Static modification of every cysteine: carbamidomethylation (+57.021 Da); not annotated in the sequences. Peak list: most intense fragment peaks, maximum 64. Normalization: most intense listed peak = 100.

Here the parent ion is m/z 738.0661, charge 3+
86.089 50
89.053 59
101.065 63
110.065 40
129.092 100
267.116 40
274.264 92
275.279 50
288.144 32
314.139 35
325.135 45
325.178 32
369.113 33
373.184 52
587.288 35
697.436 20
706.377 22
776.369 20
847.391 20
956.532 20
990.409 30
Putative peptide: unassigned
Measured neutral mass: 2211.176 Da

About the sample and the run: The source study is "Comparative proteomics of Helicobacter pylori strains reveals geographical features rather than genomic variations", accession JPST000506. Recorded for this sample: organism: Helicobacter pylori. Proteins were digested with trypsin.